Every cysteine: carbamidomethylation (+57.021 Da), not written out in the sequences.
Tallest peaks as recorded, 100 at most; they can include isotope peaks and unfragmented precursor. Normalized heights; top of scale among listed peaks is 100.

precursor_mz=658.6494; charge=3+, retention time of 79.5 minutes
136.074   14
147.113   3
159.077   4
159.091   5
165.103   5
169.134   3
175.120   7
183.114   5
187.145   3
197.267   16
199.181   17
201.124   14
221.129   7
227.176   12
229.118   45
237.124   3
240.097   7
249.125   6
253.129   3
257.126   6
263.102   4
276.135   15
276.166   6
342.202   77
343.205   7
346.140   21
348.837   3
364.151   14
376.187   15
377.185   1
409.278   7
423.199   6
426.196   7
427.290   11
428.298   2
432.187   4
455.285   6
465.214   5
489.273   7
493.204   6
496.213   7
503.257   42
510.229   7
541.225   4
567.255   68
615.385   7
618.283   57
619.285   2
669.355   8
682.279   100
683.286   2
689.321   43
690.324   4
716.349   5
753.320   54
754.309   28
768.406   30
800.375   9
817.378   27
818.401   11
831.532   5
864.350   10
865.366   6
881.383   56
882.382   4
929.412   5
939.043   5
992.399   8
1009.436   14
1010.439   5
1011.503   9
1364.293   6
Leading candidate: LDLIFDTFQQADGSM(+15.99)TR
Estimated confidence: near certain, 99%
Other contenders: -
Chemical formula: C85H132N22O30S
Calculated mass: 1972.9200 Da
Error: +3.2 ppm
Bonds covered: 12 of 16
From protein: histidine kinase (SMACR_00616, A0A8S8ZHC5)
Position in protein: 880-896
Organism: Sordaria macrospora
Precursor neutral mass: 1972.926 Da
Residues the ladder does not order: L1-D2, F5-F8
Peak labels: 175.120 is y1, 199.181 is int LI-28, 201.124 is a2, 221.129 is int TF-28, 227.176 is int LI, 229.118 is b2, 249.125 is int TF, 257.126 is int QQ, 263.102 is int FD, 276.135 is int FQ, 276.166 is y2, 342.202 is b3, 343.205 is b3 isotope, 346.140 is int FDT-18, 364.151 is int FDT, 376.187 is int IFD, 423.199 is y3, 427.290 is a4, 428.298 is a4 isotope, 432.187 is y8-18^2, 455.285 is b4, 489.273 is int DLIF, 493.204 is y4-17, 496.213 is y9-18^2, 503.257 is y5-64, 510.229 is y4, 567.255 is y5, 618.283 is y6-64, 619.285 is y6-64 isotope, 682.279 is y6, 683.286 is y6 isotope, 689.321 is y7-64, 690.324 is y7-64 isotope, 753.320 is y7, 817.378 is y8-64, 864.350 is y8-17, 881.383 is y8, 882.382 is y8 isotope, 992.399 is y9-17, 1009.436 is y9, 1010.439 is y9 isotope

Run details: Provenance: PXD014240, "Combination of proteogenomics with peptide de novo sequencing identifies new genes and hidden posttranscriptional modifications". This sample is of Sordaria macrospora origin. The sample: strain: R19027 (wild type); genotype: wild type; genome: PRJNA391581; material: mycelium; time: 7 days; medium: BMM liquid medium; method: trypsin digestion, pH 8. The proteins had been digested by trypsin.